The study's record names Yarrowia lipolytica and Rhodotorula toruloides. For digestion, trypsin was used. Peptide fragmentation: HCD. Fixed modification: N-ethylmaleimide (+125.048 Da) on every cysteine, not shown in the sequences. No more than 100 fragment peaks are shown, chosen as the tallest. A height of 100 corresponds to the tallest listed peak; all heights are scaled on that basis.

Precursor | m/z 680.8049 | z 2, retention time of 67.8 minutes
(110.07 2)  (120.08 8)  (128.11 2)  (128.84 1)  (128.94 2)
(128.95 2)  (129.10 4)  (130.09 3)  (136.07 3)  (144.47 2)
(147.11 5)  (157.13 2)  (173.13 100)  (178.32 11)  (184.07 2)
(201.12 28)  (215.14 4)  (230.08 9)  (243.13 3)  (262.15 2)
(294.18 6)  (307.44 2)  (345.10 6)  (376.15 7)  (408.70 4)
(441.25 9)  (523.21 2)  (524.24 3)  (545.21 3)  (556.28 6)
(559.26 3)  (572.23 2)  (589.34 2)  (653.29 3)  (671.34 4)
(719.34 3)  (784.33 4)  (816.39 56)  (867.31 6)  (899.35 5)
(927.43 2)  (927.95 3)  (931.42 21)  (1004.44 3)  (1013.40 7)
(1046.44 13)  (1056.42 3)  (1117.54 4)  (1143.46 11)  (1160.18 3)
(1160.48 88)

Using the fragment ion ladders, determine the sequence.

Precursor (2+) at m/z 680.8049: neutral mass 1359.595 Da.

y ions in order from the C-terminus, measured from water plus a proton (19.018):
y1 147.11: +128.09 = K
y2 294.18: +147.07 = F
y3 441.25: +147.07 = F
y4 556.28: +115.03 = D
y5 719.34: +163.06 = Y
y6 816.39: +97.05 = P
y7 931.42: +115.03 = D
y8 1046.44: +115.02 = D
y9 1160.48: +114.04 = N
Whole peptide (MH+) minus the last y ion: 200.12 = possibly L/I + S, or T + V (order not shown)

Reading the b ions from the N-terminus, with a proton (1.007) as the start:
b2 201.12: +200.11 = possibly L/I + S, or T + V (order not shown)
b? 545.21: +344.09 = a gap that this step does not resolve

Result: {200.11}NDDPYDFFK, incomplete where a mass is shown.

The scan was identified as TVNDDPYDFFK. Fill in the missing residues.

TV accounts for the 200.11 gap (calc. 200.116).
Peptide mass: 1359.598 Da (calculated).

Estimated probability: 0.99
Peak identities:
mz,ion
147.11,y1 +K
294.18,y2 +F
441.25,y3 +F
556.28,y4 +D
719.34,y5 +Y
816.39,y6 +P
408.70,y6^2
931.42,y7 +D
1046.44,y8 +D
1160.48,y9 +N
201.12,b2 +TV
545.21,b5 +NDD
129.10,y1-H2O
130.09,y1-NH3
1143.46,y9-NH3
572.23,y9-NH3^2
173.13,a2
230.08,internal ND
345.10,internal NDD
376.15,internal DPY
523.21,internal PYDF
120.08,immonium F
136.07,immonium Y